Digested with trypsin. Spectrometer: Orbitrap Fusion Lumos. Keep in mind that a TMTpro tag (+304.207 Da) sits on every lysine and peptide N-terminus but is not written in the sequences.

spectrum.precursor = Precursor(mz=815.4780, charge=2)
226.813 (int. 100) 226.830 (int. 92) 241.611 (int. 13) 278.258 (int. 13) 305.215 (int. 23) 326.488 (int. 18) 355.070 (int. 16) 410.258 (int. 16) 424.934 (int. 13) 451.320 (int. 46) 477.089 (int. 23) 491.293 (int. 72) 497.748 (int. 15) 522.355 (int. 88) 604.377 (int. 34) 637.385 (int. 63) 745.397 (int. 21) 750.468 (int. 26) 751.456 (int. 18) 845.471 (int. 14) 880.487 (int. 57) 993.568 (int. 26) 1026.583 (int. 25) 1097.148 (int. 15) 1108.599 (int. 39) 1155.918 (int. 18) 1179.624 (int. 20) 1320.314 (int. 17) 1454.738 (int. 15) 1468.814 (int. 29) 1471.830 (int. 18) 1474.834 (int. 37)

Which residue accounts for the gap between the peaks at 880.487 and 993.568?
The two peaks differ by 113.081; this matches leucine or isoleucine (L/I), residue mass 113.084.

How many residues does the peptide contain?
8 amino acid residues.

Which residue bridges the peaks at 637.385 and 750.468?
Delta = 113.083; match: leucine or isoleucine (L/I) (residue mass 113.084).

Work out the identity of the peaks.
451.320: y1
522.355: y2
637.385: y3
750.468: y4
1026.583: y6
491.293: b1
604.377: b2
880.487: b4
993.568: b5
1108.599: b6
1179.624: b7
305.215: whole tag

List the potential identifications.
WLFELN(deam)AK
P(correct): 0.99
Next best: n/a

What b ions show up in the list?
b1, b2, b4, b5, b6 and b7.

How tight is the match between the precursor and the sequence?
The expected m/z is 815.4784, making the error -0.5 ppm.

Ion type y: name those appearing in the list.
y1, y2, y3, y4 and y6.